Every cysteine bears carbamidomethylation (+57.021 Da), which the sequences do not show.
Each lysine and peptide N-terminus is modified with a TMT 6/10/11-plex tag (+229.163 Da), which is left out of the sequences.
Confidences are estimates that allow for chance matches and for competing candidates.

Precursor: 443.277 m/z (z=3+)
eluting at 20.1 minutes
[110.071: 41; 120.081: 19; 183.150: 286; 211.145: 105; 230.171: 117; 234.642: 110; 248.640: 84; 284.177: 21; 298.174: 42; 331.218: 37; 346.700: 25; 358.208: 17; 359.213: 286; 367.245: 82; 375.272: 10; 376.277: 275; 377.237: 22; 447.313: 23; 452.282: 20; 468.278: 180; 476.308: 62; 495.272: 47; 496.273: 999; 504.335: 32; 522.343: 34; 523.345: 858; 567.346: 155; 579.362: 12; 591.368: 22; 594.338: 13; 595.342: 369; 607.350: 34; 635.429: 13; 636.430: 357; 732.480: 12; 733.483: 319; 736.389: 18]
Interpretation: EHVPLFK
Match confidence: 99%
Could also be: none found
Modified residues: only the fixed ones | Matched intensity: 90% | Species: Chlamydomonas reinhardtii
Interpreted peaks: H immonium at 110.071, F immonium at 120.081, internal-PL-CO at 183.150, internal-PL at 211.145, tag ion at 230.171, b2++ at 248.640, b3++ at 298.174, a1 at 331.218, b4++ at 346.700, b1 at 359.213, y4++ at 367.245, y1 at 376.277, a2 at 468.278, b2 at 496.273, y2 at 523.345, a3 at 567.346, b3 at 595.342, y3 at 636.430, y4 at 733.483

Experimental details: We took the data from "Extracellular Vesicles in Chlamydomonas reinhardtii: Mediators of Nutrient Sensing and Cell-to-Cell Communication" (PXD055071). Sample species: Chlamydomonas reinhardtii. Sample details: material: extracellular vesicles from culture medium. The enzyme used for digestion was trypsin. Precursors were fragmented using HCD; instrument: Orbitrap Fusion.